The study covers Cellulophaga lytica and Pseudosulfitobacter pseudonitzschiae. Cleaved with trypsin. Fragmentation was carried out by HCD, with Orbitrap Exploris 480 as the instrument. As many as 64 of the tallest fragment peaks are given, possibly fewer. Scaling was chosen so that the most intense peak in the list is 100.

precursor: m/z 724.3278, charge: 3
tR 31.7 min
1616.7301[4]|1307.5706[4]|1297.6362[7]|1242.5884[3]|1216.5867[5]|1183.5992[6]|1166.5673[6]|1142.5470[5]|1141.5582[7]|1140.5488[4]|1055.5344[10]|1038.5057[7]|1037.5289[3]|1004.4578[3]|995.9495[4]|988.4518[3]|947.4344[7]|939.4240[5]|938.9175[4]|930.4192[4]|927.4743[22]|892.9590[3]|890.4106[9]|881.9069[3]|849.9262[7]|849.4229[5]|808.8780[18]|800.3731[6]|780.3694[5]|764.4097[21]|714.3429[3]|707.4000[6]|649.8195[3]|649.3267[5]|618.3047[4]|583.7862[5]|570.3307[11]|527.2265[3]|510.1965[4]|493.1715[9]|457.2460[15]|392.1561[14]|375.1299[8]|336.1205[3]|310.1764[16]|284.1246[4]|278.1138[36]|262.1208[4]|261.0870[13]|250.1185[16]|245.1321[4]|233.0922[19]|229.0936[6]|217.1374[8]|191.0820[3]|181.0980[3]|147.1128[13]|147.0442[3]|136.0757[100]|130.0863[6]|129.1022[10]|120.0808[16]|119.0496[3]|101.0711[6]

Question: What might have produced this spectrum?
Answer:
* YNNYGDFNQQYGHLFYK (confident, 99%)

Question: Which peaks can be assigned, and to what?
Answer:
147.11 → y1
310.18 → y2
457.25 → y3
570.33 → y4
764.41 → y6
927.47 → y7
1055.53 → y8
1183.60 → y9
1297.64 → y10
649.33 → y10++
780.37 → y12++
808.88 → y13++
890.41 → y14++
947.43 → y15++
1004.46 → y16++
278.11 → b2
392.16 → b3
129.10 → y1-H2O
130.09 → y1-NH3
1038.51 → y8-NH3
1166.57 → y9-NH3
583.79 → y9-NH3++
714.34 → y11-NH3++
800.37 → y13-NH3++
881.91 → y14-NH3++
938.92 → y15-NH3++
995.95 → y16-NH3++
261.09 → b2-NH3
375.13 → b3-NH3
250.12 → a2
229.09 → int NN
262.12 → int FN
336.12 → int YGD
101.07 → immonium Q
120.08 → immonium F
136.08 → immonium Y
939.42 → y15-NH3++ isotope